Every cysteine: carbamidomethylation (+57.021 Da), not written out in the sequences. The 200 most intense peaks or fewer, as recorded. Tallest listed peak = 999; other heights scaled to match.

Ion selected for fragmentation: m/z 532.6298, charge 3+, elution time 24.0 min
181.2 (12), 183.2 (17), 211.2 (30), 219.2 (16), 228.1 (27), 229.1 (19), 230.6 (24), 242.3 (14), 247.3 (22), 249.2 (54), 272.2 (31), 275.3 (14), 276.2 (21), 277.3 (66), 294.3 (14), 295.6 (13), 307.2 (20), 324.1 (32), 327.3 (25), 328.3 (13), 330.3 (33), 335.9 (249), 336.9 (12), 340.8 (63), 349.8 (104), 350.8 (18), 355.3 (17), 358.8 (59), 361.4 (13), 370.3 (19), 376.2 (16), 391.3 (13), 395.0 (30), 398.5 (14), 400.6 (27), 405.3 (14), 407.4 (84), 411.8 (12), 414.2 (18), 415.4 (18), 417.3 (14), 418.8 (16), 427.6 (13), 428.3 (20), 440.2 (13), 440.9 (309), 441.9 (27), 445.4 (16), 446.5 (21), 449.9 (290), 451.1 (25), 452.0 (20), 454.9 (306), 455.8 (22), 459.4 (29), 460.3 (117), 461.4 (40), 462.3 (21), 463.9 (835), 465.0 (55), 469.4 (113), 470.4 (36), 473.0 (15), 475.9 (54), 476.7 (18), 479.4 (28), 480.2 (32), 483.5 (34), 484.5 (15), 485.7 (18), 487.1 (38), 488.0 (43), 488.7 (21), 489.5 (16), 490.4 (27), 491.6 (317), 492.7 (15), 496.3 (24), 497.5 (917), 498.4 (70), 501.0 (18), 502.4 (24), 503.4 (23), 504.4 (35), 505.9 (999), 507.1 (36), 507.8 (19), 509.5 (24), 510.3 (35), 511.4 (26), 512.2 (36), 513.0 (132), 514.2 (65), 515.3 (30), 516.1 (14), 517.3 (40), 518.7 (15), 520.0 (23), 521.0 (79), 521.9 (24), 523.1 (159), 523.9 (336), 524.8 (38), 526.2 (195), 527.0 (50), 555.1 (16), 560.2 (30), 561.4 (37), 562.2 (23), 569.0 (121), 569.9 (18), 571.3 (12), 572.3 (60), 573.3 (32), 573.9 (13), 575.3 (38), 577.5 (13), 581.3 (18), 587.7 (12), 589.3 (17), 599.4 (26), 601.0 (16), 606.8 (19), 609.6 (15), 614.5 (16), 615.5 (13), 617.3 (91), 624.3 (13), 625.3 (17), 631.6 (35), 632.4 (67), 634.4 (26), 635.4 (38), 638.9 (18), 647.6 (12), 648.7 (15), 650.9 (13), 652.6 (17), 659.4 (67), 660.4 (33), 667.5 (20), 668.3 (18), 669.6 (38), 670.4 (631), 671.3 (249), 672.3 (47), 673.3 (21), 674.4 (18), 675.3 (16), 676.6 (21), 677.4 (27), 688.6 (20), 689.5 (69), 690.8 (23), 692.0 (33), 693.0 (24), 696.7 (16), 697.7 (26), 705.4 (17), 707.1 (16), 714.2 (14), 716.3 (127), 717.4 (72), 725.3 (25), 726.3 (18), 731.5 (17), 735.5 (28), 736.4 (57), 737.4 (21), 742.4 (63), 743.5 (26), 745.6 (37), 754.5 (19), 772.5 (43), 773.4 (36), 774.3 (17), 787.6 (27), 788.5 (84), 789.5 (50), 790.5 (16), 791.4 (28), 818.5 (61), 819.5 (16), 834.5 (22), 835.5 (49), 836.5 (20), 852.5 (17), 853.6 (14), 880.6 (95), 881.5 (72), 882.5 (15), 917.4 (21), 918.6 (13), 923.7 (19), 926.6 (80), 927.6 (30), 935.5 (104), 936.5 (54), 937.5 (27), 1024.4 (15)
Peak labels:
mz,ion
460.3,y4+
670.4,y6+ +PL
335.9,y6++
880.6,y8+ +PI
440.9,y8++
469.4,y9++ +G
513.0,y10++ +S
572.3,b6+
659.4,b7+ +S
716.3,b8+ +G
407.4,b9++ +P
926.6,b10+ +I
463.9,b10++
569.0,b12++ +PL
617.3,b13++ +P
349.8,b8-H2O++
454.9,b10-H2O++
461.4,y4+ iso1
660.4,b7+ iso1
671.3,y6+ iso1
717.4,b8+ iso1
927.6,b10+ iso1
Best hit: RTGASVSGPIPLPTDK [almost certain]
Molecular formula: C69H118N20O23 | Calculated mass: 1594.8679 Da | Precursor mass error: -0.2 ppm | Bond coverage: 7 of 15 | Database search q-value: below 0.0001 | From protein: Small ribosomal subunit protein uS10 (rpsJ, A0AAC9QT46) | Location: 31-46

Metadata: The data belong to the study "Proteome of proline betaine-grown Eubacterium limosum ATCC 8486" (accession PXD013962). The analysed material came from Eubacterium limosum. Sample conditions: strain: ATCC 8486; material: cells; medium: defined medium with 50 mM proline betaine; treatment: growth substrate proline betaine. Protease: trypsin. Instrument used: Orbitrap Fusion. The fragment scans are low resolution (about ±0.5 m/z).